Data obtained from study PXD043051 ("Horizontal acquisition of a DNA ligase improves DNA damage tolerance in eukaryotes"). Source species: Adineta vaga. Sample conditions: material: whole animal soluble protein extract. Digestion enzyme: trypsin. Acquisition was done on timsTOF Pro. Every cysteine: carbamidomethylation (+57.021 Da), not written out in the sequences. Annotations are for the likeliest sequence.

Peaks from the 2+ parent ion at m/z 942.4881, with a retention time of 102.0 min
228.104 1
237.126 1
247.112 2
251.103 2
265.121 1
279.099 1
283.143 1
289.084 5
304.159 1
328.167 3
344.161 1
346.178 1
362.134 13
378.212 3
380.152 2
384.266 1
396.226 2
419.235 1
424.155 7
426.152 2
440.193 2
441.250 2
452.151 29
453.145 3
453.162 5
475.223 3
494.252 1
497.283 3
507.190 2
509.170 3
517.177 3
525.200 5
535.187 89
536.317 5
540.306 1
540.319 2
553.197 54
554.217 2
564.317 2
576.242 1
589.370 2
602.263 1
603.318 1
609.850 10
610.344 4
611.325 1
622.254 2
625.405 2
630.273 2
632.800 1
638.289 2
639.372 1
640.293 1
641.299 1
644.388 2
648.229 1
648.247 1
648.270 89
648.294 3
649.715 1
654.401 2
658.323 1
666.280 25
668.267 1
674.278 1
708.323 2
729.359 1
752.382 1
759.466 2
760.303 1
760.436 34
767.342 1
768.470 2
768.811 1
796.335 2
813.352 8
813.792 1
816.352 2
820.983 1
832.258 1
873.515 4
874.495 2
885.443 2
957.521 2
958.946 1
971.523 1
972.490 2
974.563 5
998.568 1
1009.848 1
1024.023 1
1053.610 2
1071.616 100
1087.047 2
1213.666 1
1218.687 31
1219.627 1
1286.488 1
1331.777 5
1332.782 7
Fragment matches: 304.159 y2 +ER, 564.317 y4 +FL, 760.436 y6 +PV, 873.515 y7 +I, 974.563 y8 +T, 1071.616 y9 +P, 536.317 y9++, 1218.687 y10 +F, 609.850 y10++, 1331.777 y11 +L, 289.084 b2 +[+42.0106]-MD, 452.151 b3 +Y, 553.197 b4 +T, 666.280 b5 +L, 813.352 b6 +F, 1053.610 y9-H2O, 535.187 b4-H2O, 648.270 b5-H2O, 424.155 a3, 525.200 a4, 638.289 a5, 251.103 internal DY-CO, 265.121 internal YT, 279.099 internal DY, 328.167 internal FPT-H2O, 346.178 internal FPT, 1332.782 y11 isotope
Proposed sequence: [+42.0106]-MDYTLFPTIPVFLER 99%
Explained intensity: 80% | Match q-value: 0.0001 | Neutral mass: 1882.962 Da